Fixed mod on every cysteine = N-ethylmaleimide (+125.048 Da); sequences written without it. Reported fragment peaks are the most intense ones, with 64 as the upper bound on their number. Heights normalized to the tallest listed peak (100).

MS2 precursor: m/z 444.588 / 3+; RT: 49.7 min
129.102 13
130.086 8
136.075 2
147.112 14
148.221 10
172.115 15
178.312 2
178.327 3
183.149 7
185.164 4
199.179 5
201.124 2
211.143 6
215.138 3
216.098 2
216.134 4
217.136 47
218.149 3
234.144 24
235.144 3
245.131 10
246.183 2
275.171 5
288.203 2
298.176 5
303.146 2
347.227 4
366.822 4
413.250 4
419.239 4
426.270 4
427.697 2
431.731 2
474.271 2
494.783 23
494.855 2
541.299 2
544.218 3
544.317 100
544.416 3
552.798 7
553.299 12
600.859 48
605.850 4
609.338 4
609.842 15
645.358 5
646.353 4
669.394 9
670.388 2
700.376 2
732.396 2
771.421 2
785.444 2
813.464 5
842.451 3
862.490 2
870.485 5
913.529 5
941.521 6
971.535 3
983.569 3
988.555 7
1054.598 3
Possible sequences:
* MLVYRPPSLGAK (0.99)
Modified residues: none | Molecular formula: C61H102N16O15S | Monoisotopic mass: 1330.7431 Da | Neutral mass: 1330.742 Da
Annotated peaks:
mz,ion
147.112,y1
218.149,y2
275.171,y3
669.394,y7
413.250,y8++
988.555,y9
494.783,y9++
544.317,y10++
600.859,y11++
245.131,b2
129.102,y1-H2O
130.086,y1-NH3
201.124,y2-NH3
971.535,y9-NH3
645.358,b5-H2O
217.136,a2
298.176,PSL internal
419.239,VYR internal
136.075,immonium Y

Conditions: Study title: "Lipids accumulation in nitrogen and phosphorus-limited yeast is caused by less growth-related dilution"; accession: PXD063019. Species in the dataset: Yarrowia lipolytica and Rhodotorula toruloides. Experimental condition: strain: IFO0880; material: cells; method: label-free data-dependent acquisition, Orbitrap Fusion Lumos. Cleavage enzyme: trypsin. Fragment ions were generated by HCD.